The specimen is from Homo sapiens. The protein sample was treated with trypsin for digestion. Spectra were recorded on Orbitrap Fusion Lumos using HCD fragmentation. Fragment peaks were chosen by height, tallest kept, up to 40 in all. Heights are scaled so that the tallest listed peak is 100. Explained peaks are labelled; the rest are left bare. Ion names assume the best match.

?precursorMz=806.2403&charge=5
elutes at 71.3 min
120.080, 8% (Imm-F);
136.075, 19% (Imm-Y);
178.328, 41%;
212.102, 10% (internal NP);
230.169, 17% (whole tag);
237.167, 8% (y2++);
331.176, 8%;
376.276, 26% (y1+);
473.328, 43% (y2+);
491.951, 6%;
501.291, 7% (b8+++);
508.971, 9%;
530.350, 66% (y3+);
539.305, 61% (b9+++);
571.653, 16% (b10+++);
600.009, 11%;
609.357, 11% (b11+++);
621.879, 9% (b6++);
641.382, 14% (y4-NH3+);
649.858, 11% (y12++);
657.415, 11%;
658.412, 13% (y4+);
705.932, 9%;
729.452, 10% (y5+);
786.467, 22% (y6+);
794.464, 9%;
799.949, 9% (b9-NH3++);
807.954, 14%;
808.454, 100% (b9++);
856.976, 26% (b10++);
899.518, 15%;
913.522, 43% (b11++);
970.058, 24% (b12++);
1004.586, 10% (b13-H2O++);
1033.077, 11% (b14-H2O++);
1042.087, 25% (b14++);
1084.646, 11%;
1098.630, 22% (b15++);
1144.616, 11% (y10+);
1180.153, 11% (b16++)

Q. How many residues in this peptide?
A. Residue count: 33.

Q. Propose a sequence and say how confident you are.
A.
* [TMT6plex]-RK[TMT6plex]ELEQVC[Carbamidomethyl]NPIISGLYQGAGGPGPGGFGAQGPK[TMT6plex]	very high, 99%

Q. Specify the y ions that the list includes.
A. y1, y2, y3, y4, y5, y6, y10 and y12.

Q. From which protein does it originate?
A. Heat shock 70 kDa protein 1A (HSPA1A, P0DMV8), residues 596 to 628.

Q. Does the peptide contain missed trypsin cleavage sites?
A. The missed-cleavage count is 2, with no cut after R1 and K2.